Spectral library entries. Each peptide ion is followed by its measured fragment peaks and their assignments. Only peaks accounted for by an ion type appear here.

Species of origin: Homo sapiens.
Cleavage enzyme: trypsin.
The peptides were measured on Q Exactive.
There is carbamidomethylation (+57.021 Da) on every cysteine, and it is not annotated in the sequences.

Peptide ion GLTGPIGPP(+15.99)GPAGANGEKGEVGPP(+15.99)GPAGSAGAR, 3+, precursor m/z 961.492
127.087=62 [int(GP-CO)]
143.118=30 [a2]
155.082=58 [int(GP)]
171.077=11 [int(P(+15.99)G)]
171.113=18 [b2]
175.120=16 [y1]
183.150=55 [int(PI-CO)]
211.108=5 [int(PP(+15.99))]
211.145=9 [int(PI)]
226.119=5 [int(GPA)]
238.120=7 [int(TGP-H2O)]
254.151=8 [b3-H2O]
256.130=14 [int(TGP)]
268.130=15 [int(GPP(+15.99))]
268.166=16 [int(GPI)]
272.161=8 [b3]
297.157=5 [int(PAGA)]
303.179=6 [y3]
311.173=25 [b4-H2O]
325.152=6 [int(GPP(+15.99)G)]
325.188=9 [int(GPIG)]
329.183=10 [b4]
339.167=5 [int(P(+15.99)GPA)]
369.215=5 [int(LTGP)]
374.217=6 [y4]
398.241=9 [a5]
408.226=24 [b5-H2O]
414.236=5 [int(KGEV)]
426.236=13 [b5]
428.719=7 [y10^2]
436.220=8 [int(PP(+15.99)GPA)]
477.246=37 [y11^2]
493.242=11 [int(PP(+15.99)GPAG)]
511.325=7 [a6]
518.270=10 [y6]
521.311=12 [b6-H2O]
539.321=6 [b6]
568.348=8 [a7]
578.332=11 [b7-H2O]
596.344=7 [b7]
686.362=12 [y8]
712.369=6 [y16^2]
743.384=11 [y9]
856.430=37 [y10]
936.457=7 [y11-NH3]
953.482=54 [y11]
992.486=8 [y12-H2O]
993.482=8 [y12-NH3]
1010.503=100 [y12]
1039.010=19 [y24^2]
1087.020=7 [y25-NH3^2]
1095.533=41 [y25^2]
1109.573=24 [y13]
1135.060=6 [y26-H2O^2]
1135.555=15 [y26-NH3^2]
1144.060=93 [y26^2]
1164.062=11 [y27-NH3^2]
1172.570=47 [y27^2]
1238.612=7 [y14]
1277.632=10 [y29^2]
1295.640=32 [y15]
1423.738=13 [y16]
1609.790=7 [y18]
1723.847=6 [y19]
Confidence: high